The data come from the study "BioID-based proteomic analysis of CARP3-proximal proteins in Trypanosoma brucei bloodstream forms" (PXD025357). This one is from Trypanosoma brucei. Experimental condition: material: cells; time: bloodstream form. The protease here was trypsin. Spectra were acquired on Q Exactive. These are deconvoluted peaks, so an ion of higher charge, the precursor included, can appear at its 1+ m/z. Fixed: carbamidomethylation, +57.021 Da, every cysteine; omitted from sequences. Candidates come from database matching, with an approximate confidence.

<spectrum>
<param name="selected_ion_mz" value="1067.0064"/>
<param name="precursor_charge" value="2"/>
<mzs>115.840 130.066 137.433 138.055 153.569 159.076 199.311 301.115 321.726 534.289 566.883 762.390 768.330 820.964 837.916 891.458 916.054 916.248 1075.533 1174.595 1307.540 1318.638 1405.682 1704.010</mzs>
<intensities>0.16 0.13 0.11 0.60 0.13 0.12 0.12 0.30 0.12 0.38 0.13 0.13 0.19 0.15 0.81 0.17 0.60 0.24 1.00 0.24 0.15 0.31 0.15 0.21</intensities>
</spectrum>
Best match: SAAGGDPTASGSVGGAGALDGTSAAK
Estimated probability: 90%
Competing matches: none close
Modified residues: none
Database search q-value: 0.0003
Protein: Clu domain-containing protein (Tb08.4A8.470, Q57UX4)
Taxon: Trypanosoma brucei
Observed mass: 2131.998 Da
Marked peaks:
1075.533	y13
837.916	y20++
534.289	y6
1318.638	y16
301.115	internal-AGGD
1174.595	y14
1405.682	y17
762.390	y8
159.076	b2